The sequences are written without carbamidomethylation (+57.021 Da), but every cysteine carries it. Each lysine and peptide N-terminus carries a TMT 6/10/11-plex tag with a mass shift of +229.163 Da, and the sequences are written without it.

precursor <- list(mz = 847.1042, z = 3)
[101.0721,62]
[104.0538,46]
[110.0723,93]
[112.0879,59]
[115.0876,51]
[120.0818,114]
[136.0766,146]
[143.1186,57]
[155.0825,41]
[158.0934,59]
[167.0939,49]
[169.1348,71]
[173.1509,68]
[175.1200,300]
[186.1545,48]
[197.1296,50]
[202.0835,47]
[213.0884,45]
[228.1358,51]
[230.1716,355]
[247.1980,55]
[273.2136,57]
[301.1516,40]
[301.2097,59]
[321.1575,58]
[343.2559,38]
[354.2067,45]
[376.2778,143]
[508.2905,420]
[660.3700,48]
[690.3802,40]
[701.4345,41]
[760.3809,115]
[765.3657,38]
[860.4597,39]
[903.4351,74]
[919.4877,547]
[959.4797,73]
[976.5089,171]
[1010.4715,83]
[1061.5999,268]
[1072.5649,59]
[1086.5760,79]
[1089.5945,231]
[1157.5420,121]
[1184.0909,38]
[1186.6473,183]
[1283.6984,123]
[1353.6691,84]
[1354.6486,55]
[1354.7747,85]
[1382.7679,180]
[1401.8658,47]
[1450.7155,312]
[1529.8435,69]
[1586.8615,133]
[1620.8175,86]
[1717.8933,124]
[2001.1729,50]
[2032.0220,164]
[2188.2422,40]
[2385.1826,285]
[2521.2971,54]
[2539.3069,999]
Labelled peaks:
- y1, 175.1200
- y4, 508.2905
- y9, 1010.4715
- y10, 1157.5420
- y12, 1353.6691
- y13, 1450.7155
- y15, 1620.8175
- b1, 301.2097
- b4++, 354.2067
- b6, 919.4877
- b7, 976.5089
- b8, 1089.5945
- b9, 1186.6473
- b10, 1283.6984
- b11, 1382.7679
- b12, 1529.8435
- b13, 1586.8615
- b14, 1717.8933
- b17, 2032.0220
- y1-NH3, 158.0934
- y2-NH3, 321.1575
- b4-NH3, 690.3802
- b7-NH3, 959.4797
- b8-NH3, 1072.5649
- a1, 273.2136
- a8, 1061.5999
- a11, 1354.7747
- precursor, 2539.3069
- internal PV-CO, 169.1348
- internal PV, 197.1296
- internal PD, 213.0884
- Q immonium, 101.0721
- M immonium, 104.0538
- R-NH3 immonium, 112.0879
- F immonium, 120.0818
- Y immonium, 136.0766
- cleaved tag, 230.1716
Interpretation: ASYRPDGLPPVFGMQADGLYR
Conf.: very high, 99%
PTMs: only the fixed ones
Precursor mass error: +0.6 ppm
Intensity explained: 77%
Backbone bonds with an ion: 13 of 20
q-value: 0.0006
Taxon: Cupriavidus necator
Precursor neutral mass: 2538.291 Da

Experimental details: The analysed material came from Cupriavidus necator H16. Sample conditions: strain: H16; material: cells. Protein cleavage by trypsin. Analysis was carried out on Q Exactive. Peaks come from MaxQuant's processed lists, in which most multiply charged fragments are given as 1+.